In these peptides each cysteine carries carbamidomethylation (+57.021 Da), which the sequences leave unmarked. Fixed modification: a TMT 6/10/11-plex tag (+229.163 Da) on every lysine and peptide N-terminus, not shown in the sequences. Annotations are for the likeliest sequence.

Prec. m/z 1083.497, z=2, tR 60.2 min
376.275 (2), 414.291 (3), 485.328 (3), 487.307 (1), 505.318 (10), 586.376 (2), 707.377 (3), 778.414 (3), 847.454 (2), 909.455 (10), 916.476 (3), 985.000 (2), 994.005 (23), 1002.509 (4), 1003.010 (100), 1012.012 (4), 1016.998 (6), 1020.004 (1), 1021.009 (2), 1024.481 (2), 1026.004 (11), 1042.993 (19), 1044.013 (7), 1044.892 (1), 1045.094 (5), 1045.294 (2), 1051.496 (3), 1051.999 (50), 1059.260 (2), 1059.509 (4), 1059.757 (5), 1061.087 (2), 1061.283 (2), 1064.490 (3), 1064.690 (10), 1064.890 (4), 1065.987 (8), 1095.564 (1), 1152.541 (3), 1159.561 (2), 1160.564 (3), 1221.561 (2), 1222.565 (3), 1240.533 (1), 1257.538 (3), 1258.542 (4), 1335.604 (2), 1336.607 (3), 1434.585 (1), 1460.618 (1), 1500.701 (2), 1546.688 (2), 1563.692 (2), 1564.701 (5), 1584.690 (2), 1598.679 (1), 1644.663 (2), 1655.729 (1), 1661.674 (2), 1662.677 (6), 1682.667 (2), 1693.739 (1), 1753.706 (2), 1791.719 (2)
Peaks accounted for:
- 376.275: y1
- 505.318: y2
- 707.377: y4
- 778.414: y5
- 909.455: y6
- 1024.481: y7
- 1152.541: y8
- 414.291: b2
- 485.328: b3
- 586.376: b4
- 847.454: b6
- 1257.538: b9
- 1661.674: b13
- 487.307: y2-18
- 1221.561: y9-98
- 1335.604: y10-98
- 916.476: b7-98
- 1159.561: b9-98
- 1563.692: b13-98
- 1051.496: p-64^2
- 1160.564: b9-98 iso1
- 1258.542: b9 iso1
- 1336.607: y10-98 iso1
Assignment: ALATM[Oxidation]NS[Phospho]QDMASDEK
Probability: 0.99
Not ruled out: nothing close
Modifications: oxidation on M5 and phosphorylation on S7; Share of listed intensity explained: 19%; Bonds covered: 11 of 14; Residues whose order the peaks leave open: A1-L2, M5-N6, S12-D13

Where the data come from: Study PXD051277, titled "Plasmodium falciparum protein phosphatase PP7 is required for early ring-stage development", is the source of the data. Material from Plasmodium falciparum 3D7 was analysed. Sample details: strain: 3D7 DiCre PP7-HA:loxP; material: schizonts (saponin-lysed parasite pellet); medium: RPMI 1640 with Albumax II in human erythrocytes; extract: SMOAC phosphopeptide enrichment, basic reversed-phase fractionation; tmt channels: vehicle (DMSO) vs rapamycin-induced PP7 disruption, 5 each; fraction: fraction 4. The peptides come from proteins digested with trypsin. The mass spectrometer used was Orbitrap Eclipse, with CID as the fragmentation method.